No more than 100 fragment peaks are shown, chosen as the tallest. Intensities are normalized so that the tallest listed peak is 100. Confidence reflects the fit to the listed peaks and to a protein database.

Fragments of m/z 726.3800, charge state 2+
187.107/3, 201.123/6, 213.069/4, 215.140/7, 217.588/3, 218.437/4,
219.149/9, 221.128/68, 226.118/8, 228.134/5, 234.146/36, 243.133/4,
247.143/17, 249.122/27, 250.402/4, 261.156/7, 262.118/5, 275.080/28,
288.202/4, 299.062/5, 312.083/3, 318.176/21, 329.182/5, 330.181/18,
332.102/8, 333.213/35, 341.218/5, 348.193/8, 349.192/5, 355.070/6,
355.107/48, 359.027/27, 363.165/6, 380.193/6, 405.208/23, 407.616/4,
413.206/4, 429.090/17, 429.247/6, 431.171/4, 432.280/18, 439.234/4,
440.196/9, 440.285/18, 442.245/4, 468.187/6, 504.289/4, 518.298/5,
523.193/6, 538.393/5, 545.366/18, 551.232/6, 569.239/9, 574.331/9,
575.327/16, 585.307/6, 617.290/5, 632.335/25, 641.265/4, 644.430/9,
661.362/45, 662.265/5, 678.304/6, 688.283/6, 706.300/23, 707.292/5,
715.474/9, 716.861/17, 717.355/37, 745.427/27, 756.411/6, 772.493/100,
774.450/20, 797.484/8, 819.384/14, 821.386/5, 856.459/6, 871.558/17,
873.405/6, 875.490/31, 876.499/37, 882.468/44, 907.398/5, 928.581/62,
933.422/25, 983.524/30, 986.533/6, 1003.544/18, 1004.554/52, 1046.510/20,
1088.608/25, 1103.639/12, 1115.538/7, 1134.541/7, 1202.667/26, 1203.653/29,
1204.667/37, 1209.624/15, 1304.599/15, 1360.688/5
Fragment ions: 221.128 is a2 | 228.134 is internal VGA | 234.146 is y2 | 249.122 is b2 | 333.213 is y3 | 341.218 is internal GAVL | 432.280 is y4 | 545.366 is y5 | 644.430 is y6 | 662.265 is b6-H2O | 715.474 is y7 | 772.493 is y8 | 871.558 is y9 | 907.398 is b9 | 928.581 is y10 | 1088.608 is y11 | 1203.653 is y12 | 1204.667 is y12 isotope
Top hit: TFN(+0.98)C(+57.02)GVGAVLVVSK (medium); or TFNC(+57.02)GVGAVLVVSK as its M+1 isotope (very low)
The extra dalton could be deamidation or an isotope peak.
Protein match: Trifunctional purine biosynthetic protein adenosine-3 (GART, P22102); Location: 730-743; Measured neutral mass: 1450.745 Da

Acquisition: The sample is from Homo sapiens. The sample was digested using trypsin. The spectra were recorded with HCD fragmentation.